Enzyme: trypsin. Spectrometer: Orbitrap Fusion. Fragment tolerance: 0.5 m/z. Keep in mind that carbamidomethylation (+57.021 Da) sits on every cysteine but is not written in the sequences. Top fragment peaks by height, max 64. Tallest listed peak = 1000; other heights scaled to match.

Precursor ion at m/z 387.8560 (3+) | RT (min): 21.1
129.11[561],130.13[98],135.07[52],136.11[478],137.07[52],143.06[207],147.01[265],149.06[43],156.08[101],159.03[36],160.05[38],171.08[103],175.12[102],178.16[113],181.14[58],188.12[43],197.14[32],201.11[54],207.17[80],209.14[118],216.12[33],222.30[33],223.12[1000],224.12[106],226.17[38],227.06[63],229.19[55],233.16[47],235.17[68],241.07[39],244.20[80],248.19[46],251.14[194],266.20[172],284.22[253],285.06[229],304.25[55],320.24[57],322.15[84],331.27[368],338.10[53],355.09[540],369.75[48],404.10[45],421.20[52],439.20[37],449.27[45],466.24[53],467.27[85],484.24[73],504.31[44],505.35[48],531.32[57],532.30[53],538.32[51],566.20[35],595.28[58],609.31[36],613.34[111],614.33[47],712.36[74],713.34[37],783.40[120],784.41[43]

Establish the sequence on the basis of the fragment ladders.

The precursor at m/z 387.8560, charge 3+, has a neutral mass of 1160.546 Da.

The y ions, taken from the C-terminus, build up from water plus a proton (19.018):
y1 147.01: +127.99 = K/Q
y2 284.22: +137.21 = H
y3 355.09: +70.87 = A
y4 484.24: +129.15 = E
y5 613.34: +129.10 = E
y6 712.36: +99.02 = V
y7 783.40: +71.04 = A
Taking the last y ion from MH+ leaves 378.15 = a gap, left open

Stepping through the b ions from the N-terminus, beginning from a proton (1.007):
b? 129.11: +128.10 = possibly K/Q, or A + G (order not shown)
b? 216.12: +87.01 = S

Given the precursor mass, the b ion at 216.12 and the y ion at 783.40 break bonds that are 163.04 apart: Y

Sequence with mass gaps: [128.10 Da]SYAVEEAH(K/Q).

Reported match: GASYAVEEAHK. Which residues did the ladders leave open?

Gap 128.10 -> GA (128.059)
Calculated mass 1160.546 Da; observed 1160.546 Da.

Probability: 99%
Fragment ions:
b2: 129.11
Imm-Y: 136.11
y2^2: 143.06
y1: 147.01
y3^2: 178.16
a3: 188.12
b3: 216.12
y2-H2O or b6-H2O^2: 266.20
y2: 284.22
y3: 355.09
y4-H2O: 466.24
y4-NH3: 467.27
y4: 484.24
y5: 613.34
y5 13C: 614.33
y6: 712.36
y6 13C: 713.34
y7: 783.40
y7 13C: 784.41